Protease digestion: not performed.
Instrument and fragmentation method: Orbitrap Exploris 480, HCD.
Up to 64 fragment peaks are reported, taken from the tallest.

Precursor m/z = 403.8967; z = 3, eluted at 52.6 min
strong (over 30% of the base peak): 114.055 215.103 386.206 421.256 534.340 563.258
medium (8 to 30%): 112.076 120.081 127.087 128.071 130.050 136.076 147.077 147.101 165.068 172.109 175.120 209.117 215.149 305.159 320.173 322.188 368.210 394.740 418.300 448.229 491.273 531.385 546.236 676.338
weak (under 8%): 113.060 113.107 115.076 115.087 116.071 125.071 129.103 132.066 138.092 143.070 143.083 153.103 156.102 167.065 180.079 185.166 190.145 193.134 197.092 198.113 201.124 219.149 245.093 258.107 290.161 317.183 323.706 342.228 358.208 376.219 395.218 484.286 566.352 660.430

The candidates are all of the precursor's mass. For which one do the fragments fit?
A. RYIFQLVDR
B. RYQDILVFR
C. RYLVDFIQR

B, namely RYQDILVFR. b and y ion matches: 2 for A, 9 for B and 2 for C.

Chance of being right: 99%
Identified fragments:
m/z 175.120: y1
m/z 322.188: y2
m/z 421.256: y3
m/z 534.340: y4
m/z 320.173: b2
m/z 448.229: b3
m/z 563.258: b4
m/z 676.338: b5
m/z 395.218: b6²⁺
m/z 305.159: y2-NH3
m/z 546.236: b4-NH3
m/z 386.206: b6-H2O²⁺
m/z 120.081: imm. F
m/z 136.076: imm. Y